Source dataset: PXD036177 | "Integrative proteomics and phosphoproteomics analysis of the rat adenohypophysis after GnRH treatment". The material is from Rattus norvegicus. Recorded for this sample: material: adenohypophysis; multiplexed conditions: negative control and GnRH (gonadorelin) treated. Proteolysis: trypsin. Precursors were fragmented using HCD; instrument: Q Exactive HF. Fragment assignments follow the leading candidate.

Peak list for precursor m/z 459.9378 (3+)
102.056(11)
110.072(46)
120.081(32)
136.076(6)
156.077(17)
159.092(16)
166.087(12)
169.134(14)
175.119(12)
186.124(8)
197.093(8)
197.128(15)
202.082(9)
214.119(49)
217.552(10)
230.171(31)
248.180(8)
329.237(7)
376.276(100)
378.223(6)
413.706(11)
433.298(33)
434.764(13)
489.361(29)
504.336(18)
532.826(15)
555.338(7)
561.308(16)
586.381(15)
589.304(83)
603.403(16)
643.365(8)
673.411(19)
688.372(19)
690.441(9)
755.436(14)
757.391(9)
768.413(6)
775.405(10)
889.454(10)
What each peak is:
376.276 y1 +K(tmt)
489.361 y2 +L
603.403 y3 +N
690.441 y4 +S
589.304 b3 +(tmt)-TEE
688.372 b4 +V
775.405 b5 +S
889.454 b6 +N
586.381 y3-NH3
673.411 y4-NH3
757.391 b5-H2O
561.308 a3
202.082 int(SN)
102.056 imm E
230.171 tag ion
Interpretation: (tmt)-TEEVSNLK(tmt) (confident)
Modifications: a TMT 6/10/11-plex tag on the N-terminus and a TMT 6/10/11-plex tag on K8
Chemical formula: C54[13C]8H106N12[15N]2O20
Calculated monoisotopic mass: 1376.7917 Da
Precursor mass error: -0.1 ppm
Measured neutral mass: 1376.792 Da